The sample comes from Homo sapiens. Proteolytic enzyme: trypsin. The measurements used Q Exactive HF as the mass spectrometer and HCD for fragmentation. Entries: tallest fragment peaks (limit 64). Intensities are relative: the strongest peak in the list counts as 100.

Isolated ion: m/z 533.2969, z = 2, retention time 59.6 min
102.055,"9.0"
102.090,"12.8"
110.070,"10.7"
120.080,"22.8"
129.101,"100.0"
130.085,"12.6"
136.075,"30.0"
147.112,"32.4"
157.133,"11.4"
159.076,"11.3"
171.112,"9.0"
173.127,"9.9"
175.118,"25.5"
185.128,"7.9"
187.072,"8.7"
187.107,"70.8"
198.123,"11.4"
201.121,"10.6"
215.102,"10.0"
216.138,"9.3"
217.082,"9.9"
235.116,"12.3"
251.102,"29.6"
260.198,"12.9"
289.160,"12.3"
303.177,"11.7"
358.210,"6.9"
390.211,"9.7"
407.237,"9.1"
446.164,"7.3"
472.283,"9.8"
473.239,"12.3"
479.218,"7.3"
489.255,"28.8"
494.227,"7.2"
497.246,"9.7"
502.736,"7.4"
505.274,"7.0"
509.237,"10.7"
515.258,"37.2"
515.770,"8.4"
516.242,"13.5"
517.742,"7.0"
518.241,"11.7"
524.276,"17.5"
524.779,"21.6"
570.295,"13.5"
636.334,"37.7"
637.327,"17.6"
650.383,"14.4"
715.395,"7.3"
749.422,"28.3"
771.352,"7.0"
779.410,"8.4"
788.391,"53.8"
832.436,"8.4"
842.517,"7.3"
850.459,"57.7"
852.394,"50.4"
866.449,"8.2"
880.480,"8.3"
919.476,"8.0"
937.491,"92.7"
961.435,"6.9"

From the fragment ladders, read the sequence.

The precursor appears at m/z 533.2969 with charge 2+; its neutral mass is 1064.579 Da.

y series, C-terminal end first, starting from the mass of water plus a proton (19.018):
y1 175.118: +156.100 = R
y(n) 303.177: +128.059 = maybe Q, or A + G; order not shown
y(n) 489.255: +186.078 = W
y(n) 636.334: +147.079 = F
y(n) 749.422: +113.088 = L/I
y(n) 850.459: +101.037 = T
y(n) 937.491: +87.032 = S
Last y -> MH+ (whole peptide): 128.10 = K

So far the sequence reads KSTLFW<gap 128.059>R, with masses in place of the unread parts. Any L could be I.

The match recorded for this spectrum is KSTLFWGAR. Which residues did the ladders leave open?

GA weighs 128.059, for the gap of 128.059.
Total: 1064.577 Da calculated, 1064.579 Da from the precursor.

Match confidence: 0.99
Ions assigned:
y8	937.491
y7	850.459
y5	636.334
y4	489.255
y6	749.422
y1	175.118
imm(F)	120.080
precursor-NH3^2+	524.779
y3	303.177
b2-H2O	198.123
b2	216.138
y7-H2O	832.436
y8-H2O	919.476